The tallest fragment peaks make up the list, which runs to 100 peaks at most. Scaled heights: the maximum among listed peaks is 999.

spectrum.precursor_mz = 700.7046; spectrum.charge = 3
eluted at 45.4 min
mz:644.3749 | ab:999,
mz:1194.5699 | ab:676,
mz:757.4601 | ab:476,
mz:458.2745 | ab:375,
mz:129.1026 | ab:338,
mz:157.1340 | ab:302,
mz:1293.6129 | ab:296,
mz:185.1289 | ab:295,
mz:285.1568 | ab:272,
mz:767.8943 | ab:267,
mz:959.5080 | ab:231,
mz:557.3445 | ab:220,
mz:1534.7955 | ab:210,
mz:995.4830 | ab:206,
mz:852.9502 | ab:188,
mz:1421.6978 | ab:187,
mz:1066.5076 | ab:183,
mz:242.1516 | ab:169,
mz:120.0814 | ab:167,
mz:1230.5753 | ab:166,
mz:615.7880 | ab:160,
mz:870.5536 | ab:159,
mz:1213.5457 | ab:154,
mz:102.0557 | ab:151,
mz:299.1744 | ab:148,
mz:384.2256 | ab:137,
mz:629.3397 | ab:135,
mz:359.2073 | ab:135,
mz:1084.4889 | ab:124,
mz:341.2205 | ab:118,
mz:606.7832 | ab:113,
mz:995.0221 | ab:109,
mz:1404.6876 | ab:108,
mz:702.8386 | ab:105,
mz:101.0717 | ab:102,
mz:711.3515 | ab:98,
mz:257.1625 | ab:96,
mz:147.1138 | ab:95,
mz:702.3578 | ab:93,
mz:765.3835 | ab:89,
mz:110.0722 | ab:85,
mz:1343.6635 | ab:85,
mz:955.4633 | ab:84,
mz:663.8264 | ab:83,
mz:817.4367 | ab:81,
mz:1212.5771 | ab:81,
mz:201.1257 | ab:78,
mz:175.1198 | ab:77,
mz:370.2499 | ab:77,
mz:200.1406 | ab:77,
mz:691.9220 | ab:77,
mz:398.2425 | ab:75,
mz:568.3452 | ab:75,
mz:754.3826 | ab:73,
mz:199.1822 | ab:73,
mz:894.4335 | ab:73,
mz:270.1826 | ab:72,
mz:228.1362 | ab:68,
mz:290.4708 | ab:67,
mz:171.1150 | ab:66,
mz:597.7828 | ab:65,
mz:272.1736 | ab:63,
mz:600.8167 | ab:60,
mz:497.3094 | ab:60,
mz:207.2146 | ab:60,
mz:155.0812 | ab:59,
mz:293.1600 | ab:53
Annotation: 175.1198 y1, 272.1736 y2, 359.2073 y3, 458.2745 y4, 557.3445 y5, 644.3749 y6, 757.4601 y7, 870.5536 y8, 1230.5753 b11, 615.7880 b11++, 1343.6635 b12, 955.4633 b9-NH3, 1084.4889 b10-NH3, 1212.5771 b11-H2O, 1213.5457 b11-NH3, 606.7832 b11-H2O++, 663.8264 b12-NH3++, 101.0717 Q immonium, 102.0557 E immonium, 120.0814 F immonium
Best match: (pyro)-QENGFKLTAEELLSVVSPR
How sure: 0.99
Could also be: none
PTMs: cyclisation to pyroglutamate on the N-terminus; Chemical formula: C93H150N24O31; Intensity explained: 37%; Precursor neutral mass: 2099.092 Da
Likely also present: LAGGVAVIQVGAATETEMKEK/3 at m/z 701.38, with 147.1138 y1, 185.1289 b2, 242.1516 b3, 299.1744 b4, 398.2425 b5, 568.3452 b7, 765.3835 y6, 894.4335 y7, 995.4830 y8, 1066.5076 y9, 1194.5699 y11, 1421.6978 y13, 1534.7955 y14

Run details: Organism: Desulfofundulus sp. TPOSR. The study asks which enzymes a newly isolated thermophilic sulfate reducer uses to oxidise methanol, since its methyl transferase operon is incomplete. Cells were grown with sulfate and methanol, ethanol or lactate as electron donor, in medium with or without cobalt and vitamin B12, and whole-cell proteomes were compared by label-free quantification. Recorded for this sample: strain: TPOSR (DSM 110707); genome: GCF_011393055.1; material: cells; treatment: lactate (20 mM) as electron donor; time: mid-exponential phase. Protease used: trypsin. The fragmentation method was HCD, and the measurements were made on Orbitrap Exploris 480.